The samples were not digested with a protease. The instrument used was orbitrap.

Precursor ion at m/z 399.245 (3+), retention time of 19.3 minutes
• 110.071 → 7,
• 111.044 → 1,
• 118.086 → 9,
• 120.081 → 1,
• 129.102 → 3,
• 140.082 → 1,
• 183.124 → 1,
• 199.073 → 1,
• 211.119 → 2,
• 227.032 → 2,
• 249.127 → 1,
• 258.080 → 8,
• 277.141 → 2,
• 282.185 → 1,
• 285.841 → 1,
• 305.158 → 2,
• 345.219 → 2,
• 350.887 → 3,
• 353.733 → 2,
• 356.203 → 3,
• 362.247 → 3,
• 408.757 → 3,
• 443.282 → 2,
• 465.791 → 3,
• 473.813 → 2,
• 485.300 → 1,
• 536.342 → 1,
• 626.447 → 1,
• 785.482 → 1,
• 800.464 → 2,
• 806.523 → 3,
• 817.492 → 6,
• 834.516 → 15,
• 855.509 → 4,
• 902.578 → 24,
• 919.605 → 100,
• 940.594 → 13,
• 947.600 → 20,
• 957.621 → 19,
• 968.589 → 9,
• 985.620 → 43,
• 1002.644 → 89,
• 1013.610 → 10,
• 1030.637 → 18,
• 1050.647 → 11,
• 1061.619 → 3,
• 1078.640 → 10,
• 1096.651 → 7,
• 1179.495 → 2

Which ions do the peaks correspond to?
immonium H: 110.071
y_1: 118.086
y_2: 249.127
b_2-NH3: 277.141
b_5-NH3^2+: 345.219
b_5^2+: 353.733
b_6-H2O^2+: 408.757
b_7-NH3^2+: 465.791
a_6: 806.523
b_6-NH3: 817.492
b_6: 834.516
a_7: 919.605
b_7: 947.600
a_8: 1050.647
b_8-NH3: 1061.619
b_8: 1078.640

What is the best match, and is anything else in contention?
HRKRKQLMV
P(correct): 99%
Next best: none close

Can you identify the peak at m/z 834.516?
m/z 834.516 = b_6; the first 6 residues (HRKRKQ), charge 1+.

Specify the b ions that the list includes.
b5, b6, b7 and b8.

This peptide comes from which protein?
PIH1 domain-containing protein 1 (PIH1D1, Q9NWS0), residues 273 to 281.

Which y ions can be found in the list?
y1 and y2.